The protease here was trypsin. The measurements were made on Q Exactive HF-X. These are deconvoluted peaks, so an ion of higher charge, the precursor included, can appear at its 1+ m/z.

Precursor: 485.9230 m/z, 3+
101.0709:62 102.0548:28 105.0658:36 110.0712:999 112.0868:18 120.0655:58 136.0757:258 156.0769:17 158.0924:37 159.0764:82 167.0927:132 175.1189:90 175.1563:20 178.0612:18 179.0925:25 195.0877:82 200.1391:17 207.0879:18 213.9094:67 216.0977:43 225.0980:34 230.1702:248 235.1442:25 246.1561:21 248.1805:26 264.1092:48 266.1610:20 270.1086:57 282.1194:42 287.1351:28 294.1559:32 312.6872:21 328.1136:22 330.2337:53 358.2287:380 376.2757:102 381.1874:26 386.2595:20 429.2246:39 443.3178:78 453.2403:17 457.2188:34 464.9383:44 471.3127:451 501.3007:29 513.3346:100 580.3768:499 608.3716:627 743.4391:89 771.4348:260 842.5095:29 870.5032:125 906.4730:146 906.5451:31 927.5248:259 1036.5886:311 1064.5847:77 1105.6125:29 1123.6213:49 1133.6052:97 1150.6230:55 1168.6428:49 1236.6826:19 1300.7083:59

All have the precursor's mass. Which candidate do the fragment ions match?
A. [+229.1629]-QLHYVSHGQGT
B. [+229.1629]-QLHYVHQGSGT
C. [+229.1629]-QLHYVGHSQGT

C: [+229.1629]-QLHYVGHSQGT.

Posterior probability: 99%
What each peak is:
imm. Q	101.0709
y1-H2O	102.0548
imm. H	110.0712
y1	120.0655
imm. Y	136.0757
y2-H2O	159.0764
int. GH-CO	167.0927
int. GH	195.0877
int. HS-H2O	207.0879
int. SQ	216.0977
int. HS	225.0980
intact tag	230.1702
int. GHS-H2O	264.1092
int. GHS	282.1194
y3-H2O	287.1351
int. VGH	294.1559
a1	330.2337
b1	358.2287
int. VGHS	381.1874
a2	443.3178
int. HYVG	457.2188
b2	471.3127
a3	580.3768
b3	608.3716
a4	743.4391
b4	771.4348
a5	842.5095
b5	870.5032
b6	927.5248
a7	1036.5886
b7	1064.5847
b8-H2O	1133.6052